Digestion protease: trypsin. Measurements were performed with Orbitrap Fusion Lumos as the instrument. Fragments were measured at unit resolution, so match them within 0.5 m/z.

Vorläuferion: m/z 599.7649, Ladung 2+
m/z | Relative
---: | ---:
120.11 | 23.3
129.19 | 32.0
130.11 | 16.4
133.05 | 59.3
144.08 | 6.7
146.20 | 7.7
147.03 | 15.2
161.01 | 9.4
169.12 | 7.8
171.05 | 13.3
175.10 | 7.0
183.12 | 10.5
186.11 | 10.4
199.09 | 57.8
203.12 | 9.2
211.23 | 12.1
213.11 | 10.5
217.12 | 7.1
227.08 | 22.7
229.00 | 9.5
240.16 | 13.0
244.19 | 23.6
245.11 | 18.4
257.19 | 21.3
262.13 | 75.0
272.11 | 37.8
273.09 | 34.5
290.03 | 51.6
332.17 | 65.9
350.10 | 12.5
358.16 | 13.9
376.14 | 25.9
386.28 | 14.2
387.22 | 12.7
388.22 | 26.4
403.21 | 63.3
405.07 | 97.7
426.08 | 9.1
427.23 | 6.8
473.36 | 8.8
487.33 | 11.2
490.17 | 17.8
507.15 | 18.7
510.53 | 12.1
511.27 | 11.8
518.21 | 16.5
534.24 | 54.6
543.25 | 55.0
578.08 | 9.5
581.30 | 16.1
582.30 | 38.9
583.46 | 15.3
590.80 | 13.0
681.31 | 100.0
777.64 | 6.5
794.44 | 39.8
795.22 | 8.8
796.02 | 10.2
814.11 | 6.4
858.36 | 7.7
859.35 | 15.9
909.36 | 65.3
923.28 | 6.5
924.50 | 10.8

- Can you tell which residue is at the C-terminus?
  K = lysine.

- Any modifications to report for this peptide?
  Yes, it is modified: carbamidomethylation on C1.

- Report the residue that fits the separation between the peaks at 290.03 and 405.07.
  Measured gap 115.04 versus residue mass 115.03: a match to aspartate (D).

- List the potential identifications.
  C(+57.02)EDLFMAGQK (prob. 99%)

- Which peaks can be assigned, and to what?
  imm. F	120.11
a1	133.05
y1	147.03
y2-H2O	257.19
a2	262.13
b2-H2O	272.11
b2	290.03
y3	332.17
y4	403.21
b3	405.07
a4	490.17
b4	518.21
y5	534.24
precursor-H2O 2+	590.80
y6	681.31
y7	794.44
y8	909.36

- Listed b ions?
  b2, b3 and b4.

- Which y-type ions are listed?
  y1, y3, y4, y5, y6, y7 and y8.

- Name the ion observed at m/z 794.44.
  That peak, m/z 794.44, is y7: the last 7 residues (LFMAGQK), charge 1+.

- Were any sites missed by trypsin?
  Missed sites: 0.